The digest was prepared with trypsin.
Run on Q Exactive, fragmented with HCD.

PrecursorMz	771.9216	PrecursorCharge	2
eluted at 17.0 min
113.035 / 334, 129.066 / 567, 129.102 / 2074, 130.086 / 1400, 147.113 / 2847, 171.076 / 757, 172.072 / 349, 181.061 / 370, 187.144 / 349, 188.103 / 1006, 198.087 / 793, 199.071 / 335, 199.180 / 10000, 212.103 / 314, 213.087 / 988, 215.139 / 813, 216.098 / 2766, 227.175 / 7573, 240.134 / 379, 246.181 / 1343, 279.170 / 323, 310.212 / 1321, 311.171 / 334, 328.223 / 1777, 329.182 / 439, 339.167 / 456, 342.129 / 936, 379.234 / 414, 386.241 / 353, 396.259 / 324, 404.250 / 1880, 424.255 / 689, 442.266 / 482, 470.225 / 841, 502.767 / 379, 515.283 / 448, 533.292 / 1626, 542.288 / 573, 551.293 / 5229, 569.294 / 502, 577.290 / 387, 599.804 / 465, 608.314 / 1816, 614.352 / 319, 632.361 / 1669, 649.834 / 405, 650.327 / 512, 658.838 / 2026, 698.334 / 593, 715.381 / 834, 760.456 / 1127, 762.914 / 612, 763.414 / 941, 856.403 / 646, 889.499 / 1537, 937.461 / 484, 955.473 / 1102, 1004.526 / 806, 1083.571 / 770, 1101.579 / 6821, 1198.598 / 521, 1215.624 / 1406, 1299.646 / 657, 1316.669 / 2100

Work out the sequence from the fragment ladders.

Precursor record: m/z 771.9216 | charge 2+ | neutral mass 1541.829 Da.

y ions, from the C-terminus, starting at water plus a proton (19.018):
y1 147.113: +128.095 = K
y2 246.181: +99.068 = V
y4 404.250: +158.069 = a gap that fits A + S, or G + T (order open)
y5 533.292: +129.042 = E
y6 632.361: +99.069 = V
y7 760.456: +128.095 = K
y8 889.499: +129.043 = E
y9 1004.526: +115.027 = D
y10 1101.579: +97.053 = P
y11 1215.624: +114.045 = N
y12 1316.669: +101.045 = T
From the end of the y ladder to the whole peptide (MH+): 226.17 = maybe L/I + L/I

b-ion series, N-terminus onward, starting at 1.007 (a proton):
b2 227.175: +226.168 = maybe L/I + L/I
b3 328.223: +101.048 = T
b4 442.266: +114.043 = N

Combined: [226.168]TNPDEKVE[158.069]VK. These steps give only the mass of each gap.

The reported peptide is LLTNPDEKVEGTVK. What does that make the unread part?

LL weighs 226.168, for the gap of 226.168.
GT weighs 158.069, for the gap of 158.069.
Whole peptide: calculated 1541.830 Da, measured 1541.829.

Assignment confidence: 99%
Fragment matches: y1 at 147.113, y2 at 246.181, y4 at 404.250, y5 at 533.292, y6 at 632.361, y7 at 760.456, y8 at 889.499, y9 at 1004.526, y9(2+) at 502.767, y10 at 1101.579, y10(2+) at 551.293, y11 at 1215.624, y11(2+) at 608.314, y12 at 1316.669, y12(2+) at 658.838, y13(2+) at 715.381, b2 at 227.175, b3 at 328.223, b4 at 442.266, y1-H2O at 129.102, y1-NH3 at 130.086, y4-H2O at 386.241, y5-H2O at 515.283, y6-H2O at 614.352, y10-H2O at 1083.571, y10-H2O(2+) at 542.288, y11-NH3 at 1198.598, y11-NH3(2+) at 599.804, y12-NH3 at 1299.646, y12-H2O(2+) at 649.834, y12-NH3(2+) at 650.327, b3-H2O at 310.212, b4-H2O at 424.255, a2 at 199.180, prec-H2O(2+) at 762.914, prec-NH3(2+) at 763.414, internal LT-CO at 187.144, internal TN-CO at 188.103, internal TN-H2O at 198.087, internal NP at 212.103, internal PD at 213.087, internal LT at 215.139, internal TN at 216.098, internal LTN-H2O at 311.171, internal LTN at 329.182, internal PDE at 342.129, internal PDEK at 470.225, internal PDEKV at 569.294, internal PDEKVE at 698.334